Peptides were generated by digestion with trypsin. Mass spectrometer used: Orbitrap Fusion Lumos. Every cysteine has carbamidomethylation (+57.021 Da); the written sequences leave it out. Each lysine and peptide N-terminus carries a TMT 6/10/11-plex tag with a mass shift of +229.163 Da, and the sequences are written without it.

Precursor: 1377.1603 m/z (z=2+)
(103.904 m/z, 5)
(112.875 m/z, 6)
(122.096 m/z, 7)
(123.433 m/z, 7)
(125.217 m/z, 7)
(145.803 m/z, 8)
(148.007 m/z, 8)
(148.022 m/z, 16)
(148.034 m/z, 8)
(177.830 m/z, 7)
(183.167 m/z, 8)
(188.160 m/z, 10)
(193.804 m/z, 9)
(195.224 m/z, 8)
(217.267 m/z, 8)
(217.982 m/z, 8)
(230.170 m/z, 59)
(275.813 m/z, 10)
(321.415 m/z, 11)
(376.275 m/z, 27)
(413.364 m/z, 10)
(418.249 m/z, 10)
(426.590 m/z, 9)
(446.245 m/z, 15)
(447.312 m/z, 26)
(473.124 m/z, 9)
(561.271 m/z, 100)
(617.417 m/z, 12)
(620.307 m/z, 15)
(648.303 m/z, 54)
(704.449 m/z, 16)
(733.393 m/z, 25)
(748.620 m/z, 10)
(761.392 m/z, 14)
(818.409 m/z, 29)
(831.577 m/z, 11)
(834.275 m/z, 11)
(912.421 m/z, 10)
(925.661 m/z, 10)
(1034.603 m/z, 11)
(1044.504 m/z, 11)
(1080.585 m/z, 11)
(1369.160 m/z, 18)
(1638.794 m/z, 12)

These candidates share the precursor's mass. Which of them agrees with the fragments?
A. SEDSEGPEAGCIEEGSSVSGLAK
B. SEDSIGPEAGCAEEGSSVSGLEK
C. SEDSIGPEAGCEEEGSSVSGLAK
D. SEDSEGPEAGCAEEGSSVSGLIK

Option C.

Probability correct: 0.99
Annotated peaks:
230.170  cleaved tag
376.275  y1+
418.249  a2+
446.245  b2+
447.312  y2+
561.271  b3+
617.417  y4+
620.307  a4+
648.303  b4+
704.449  y5+
733.393  a5+
761.392  b5+
818.409  b6+
1034.603  y9+
1044.504  b8+
1638.794  y14+